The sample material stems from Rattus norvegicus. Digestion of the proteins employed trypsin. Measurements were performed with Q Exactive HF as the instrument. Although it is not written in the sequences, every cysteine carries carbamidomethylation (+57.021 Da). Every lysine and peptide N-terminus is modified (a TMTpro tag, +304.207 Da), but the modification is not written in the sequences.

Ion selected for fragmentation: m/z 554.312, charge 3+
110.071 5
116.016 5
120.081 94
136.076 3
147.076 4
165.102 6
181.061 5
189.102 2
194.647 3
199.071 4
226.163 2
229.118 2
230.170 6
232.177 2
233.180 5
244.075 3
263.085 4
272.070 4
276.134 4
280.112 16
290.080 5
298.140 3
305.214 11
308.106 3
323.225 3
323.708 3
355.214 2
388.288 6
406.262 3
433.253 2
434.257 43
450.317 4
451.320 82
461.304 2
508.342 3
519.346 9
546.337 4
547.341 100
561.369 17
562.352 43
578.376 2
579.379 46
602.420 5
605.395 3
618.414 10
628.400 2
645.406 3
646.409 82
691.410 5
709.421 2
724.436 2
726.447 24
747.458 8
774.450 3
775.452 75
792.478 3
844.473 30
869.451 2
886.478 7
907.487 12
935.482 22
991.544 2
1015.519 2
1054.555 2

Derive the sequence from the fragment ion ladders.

The neutral mass of the precursor (m/z 554.312, 3+) is 1659.914 Da.

y series read C-terminus first; origin at water plus a proton (19.018):
y1 451.320: +432.302 = K(+304.21)
y2 579.379: +128.059 = Q
y3 726.447: +147.068 = F
y4 886.478: +160.031 = C(+57.02)
y5 1015.519: +129.041 = E
Step from the last y ion to MH+: 645.40 = a gap, left open

For the b series, read from the N-terminus and start from a proton (1.007):
b1 434.257: +433.250 = E with the terminal +304.21
b2 547.341: +113.084 = L/I
b3 646.409: +99.068 = V
b4 775.452: +129.043 = E
b5 935.482: +160.030 = C(+57.02)
Gap from the last b ion to MH+ - H2O: 707.43 = a gap, left open

The peptide that matches is ELVECFQK, with a calculated mass of 1659.915 Da. The masses do not tell L from I, so that choice is not read from the ladders.

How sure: 0.99
Identified fragments: b2 = 547.341 | Imm-F = 120.081 | y1 = 451.320 | b3 = 646.409 | b4 = 775.452 | y2 = 579.379 | b1 = 434.257 | y2-NH3 = 562.352 | y3 = 726.447 | b5 = 935.482 | y2-H2O = 561.369 | internal CF-CO = 280.112 | a5 = 907.487 | cleaved tag = 305.214 | a3 = 618.414 | a2 = 519.346 | a4 = 747.458 | y4 = 886.478 | internal EC = 290.080 | internal EC-H2O = 272.070 | internal FQ = 276.134 | internal CF = 308.106 | a1 = 406.262 | y1²⁺ = 226.163 | y4-NH3 = 869.451 | y3-NH3 = 709.421 | y5 = 1015.519 | internal VE = 229.118 | b3-H2O = 628.400 | y3-NH3²⁺ = 355.214